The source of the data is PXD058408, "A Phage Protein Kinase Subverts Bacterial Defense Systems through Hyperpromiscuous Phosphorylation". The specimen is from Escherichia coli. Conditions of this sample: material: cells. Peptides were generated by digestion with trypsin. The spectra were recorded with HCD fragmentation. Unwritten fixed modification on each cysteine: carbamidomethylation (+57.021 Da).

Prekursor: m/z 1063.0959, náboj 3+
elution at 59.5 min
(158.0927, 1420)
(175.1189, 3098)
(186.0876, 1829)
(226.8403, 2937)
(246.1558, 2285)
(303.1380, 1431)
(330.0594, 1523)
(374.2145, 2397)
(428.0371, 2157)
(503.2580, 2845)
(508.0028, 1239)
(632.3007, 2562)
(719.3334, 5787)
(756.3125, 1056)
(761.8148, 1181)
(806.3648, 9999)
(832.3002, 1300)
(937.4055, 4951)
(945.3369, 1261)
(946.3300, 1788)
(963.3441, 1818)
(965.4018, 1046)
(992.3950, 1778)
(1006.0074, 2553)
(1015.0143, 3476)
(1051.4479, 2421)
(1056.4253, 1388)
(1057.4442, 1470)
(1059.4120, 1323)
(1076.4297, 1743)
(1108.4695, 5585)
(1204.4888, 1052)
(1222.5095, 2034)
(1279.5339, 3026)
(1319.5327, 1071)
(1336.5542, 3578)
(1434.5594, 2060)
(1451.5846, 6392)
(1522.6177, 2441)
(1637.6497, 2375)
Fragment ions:
  175.12 y1
  246.16 y2
  374.21 y3
  503.26 y4
  632.30 y5
  719.33 y6
  806.36 y7
  937.41 y8
  1051.45 y9
  1108.47 y10
  1222.51 y11
  1279.53 y12
  1336.55 y13
  1451.58 y14
  1522.62 y15
  761.81 y15^2+
  1637.65 y16
  992.40 y20^2+
  1056.43 y22^2+
  186.09 b2
  832.30 b9
  963.34 b10
  1076.43 b11
  1204.49 b13
  1319.53 y13-NH3
  1434.56 y14-NH3
  945.34 b10-H2O
  946.33 b10-NH3
  1059.41 b11-NH3
  158.09 a2
ID: NASNDGSEGMLGAGTGMDAN[Deamidated]GGNGNMSSEEQAR
Probability correct: 99%
Alternative assignments: none
Modified residues: deamidation on N20
Formula: C119H191N41O56S3
Matched intensity: 81%
Taxon: Escherichia coli
Observed mass: 3186.266 Da